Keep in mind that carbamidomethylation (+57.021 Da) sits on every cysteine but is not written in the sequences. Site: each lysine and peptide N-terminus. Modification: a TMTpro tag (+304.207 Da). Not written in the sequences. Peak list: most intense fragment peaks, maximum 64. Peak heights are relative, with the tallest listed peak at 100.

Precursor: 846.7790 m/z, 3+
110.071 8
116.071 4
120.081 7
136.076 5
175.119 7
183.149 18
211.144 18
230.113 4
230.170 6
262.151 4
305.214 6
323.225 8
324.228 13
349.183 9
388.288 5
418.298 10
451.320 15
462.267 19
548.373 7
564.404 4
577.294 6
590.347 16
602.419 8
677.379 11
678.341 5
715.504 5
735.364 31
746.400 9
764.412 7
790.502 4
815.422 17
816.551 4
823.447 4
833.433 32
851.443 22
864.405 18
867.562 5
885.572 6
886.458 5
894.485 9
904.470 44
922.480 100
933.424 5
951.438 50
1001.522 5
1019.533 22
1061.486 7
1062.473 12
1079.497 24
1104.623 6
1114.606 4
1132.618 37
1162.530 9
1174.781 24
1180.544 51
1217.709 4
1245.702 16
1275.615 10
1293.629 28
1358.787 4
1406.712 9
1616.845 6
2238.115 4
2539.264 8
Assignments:
175.119,y1
183.149,internal PL-CO
211.144,internal PL
230.113,internal TQ
262.151,y2
305.214,whole tag
324.228,internal PLL
349.183,y3
418.298,b1
462.267,y4
577.294,y5
590.347,b3
677.379,b4
678.341,y6
735.364,y7
746.400,b5-H2O
764.412,b5
823.447,a6
833.433,b6-H2O
851.443,b6
864.405,y8
894.485,a7
904.470,b7-H2O
922.480,b7
933.424,y9-H2O
951.438,y9
1001.522,b8-H2O
1019.533,b8
1061.486,y10-H2O
1062.473,y10-NH3
1079.497,y10
1104.623,a9
1114.606,b9-H2O
1132.618,b9
1162.530,y11-H2O
1180.544,y11
1217.709,a10
1245.702,b10
1275.615,y12-H2O
1293.629,y12
1358.787,b11
1406.712,y13
1616.845,y15
Assignment: LGDSSSAPLLLTQSEGTDLSSR
Conf.: 0.99
Close rivals: none
Mods: only the fixed ones | Molecular formula: C100[13C]7H181N27[15N]2O41 | Error: +0.3 ppm | Bond coverage: 20 of 21 | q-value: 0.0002 | Order not shown by the fragments: G2-D3

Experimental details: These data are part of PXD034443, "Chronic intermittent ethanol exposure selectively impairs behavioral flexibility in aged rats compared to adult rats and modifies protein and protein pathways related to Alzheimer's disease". Sample organism: Rattus norvegicus. Experimental condition: material: hippocampus; time: young adult (8 weeks old at start); tmt mix: ethanol gavage and water gavage rats; fraction: 24. Protein digestion was performed with trypsin. Instrument for these spectra: Q Exactive HF.